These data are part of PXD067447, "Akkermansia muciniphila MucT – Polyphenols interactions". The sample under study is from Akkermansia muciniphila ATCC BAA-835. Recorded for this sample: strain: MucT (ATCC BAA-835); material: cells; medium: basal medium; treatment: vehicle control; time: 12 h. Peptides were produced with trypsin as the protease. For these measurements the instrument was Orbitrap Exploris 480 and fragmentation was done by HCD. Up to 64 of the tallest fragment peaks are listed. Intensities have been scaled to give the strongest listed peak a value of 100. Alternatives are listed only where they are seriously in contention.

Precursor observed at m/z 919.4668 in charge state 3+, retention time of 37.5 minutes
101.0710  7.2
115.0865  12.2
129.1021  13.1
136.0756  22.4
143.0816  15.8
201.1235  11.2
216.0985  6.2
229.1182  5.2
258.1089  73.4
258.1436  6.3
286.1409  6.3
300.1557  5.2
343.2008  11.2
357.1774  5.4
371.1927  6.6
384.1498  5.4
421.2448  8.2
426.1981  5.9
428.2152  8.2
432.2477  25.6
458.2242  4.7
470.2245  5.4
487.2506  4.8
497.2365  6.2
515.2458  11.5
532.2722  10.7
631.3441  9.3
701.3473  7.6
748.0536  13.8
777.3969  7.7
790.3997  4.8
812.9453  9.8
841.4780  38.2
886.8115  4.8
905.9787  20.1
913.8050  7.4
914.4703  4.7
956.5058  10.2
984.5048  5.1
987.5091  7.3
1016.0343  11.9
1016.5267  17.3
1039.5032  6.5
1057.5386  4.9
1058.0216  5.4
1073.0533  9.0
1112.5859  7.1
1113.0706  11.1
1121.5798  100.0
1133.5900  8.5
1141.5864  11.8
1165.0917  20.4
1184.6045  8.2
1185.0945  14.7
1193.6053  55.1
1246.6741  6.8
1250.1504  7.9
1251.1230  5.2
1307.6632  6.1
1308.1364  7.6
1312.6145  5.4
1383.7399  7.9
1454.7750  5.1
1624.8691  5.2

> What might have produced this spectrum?
AADLGSPNGYWGLAHLYRLGPDGVEK (prob. 0.99)

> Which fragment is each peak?
a2 (115.09); y1-H2O (129.10); immonium Y (136.08); b2 (143.08); int DL-CO (201.12); int DL (229.12); b3 (258.11); y2-H2O (258.14); int DLG (286.14); int ADL (300.16); a4 (343.20); int ADLG (357.18); b4 (371.19); b5 (428.22); y4 (432.25); a6 (487.25); b6-H2O (497.24); b6 (515.25); y7 (701.35); y15++ (812.95); y16++ (905.98); precursor-NH3+++ (913.81); y17++ (987.51); y18++ (1016.03); y19++ (1073.05); y20-H2O++ (1112.59); y20-NH3++ (1113.07); y20++ (1121.58); y10 (1133.59); y21++ (1165.09); y22-H2O++ (1184.60); y22-NH3++ (1185.09); y22++ (1193.61); y11 (1246.67); y23++ (1250.15); y24++ (1307.66); y12 (1383.74); y13 (1454.78); y15 (1624.87)

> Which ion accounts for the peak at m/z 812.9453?
m/z 812.9453 is identified as y15++, representing the last 15 residues (GLAHLYRLGPDGVEK), charge 2+.

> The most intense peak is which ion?
The peak at m/z 1121.5798 comes from y20++, that is, the last 20 residues (PNGYWGLAHLYRLGPDGVEK), charge 2+.

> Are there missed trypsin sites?
The peptide has 1, after R18.

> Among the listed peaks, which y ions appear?
y4, y7, y10, y11, y12, y13, y15, y16, y17, y18, y19, y20, y21, y22, y23 and y24.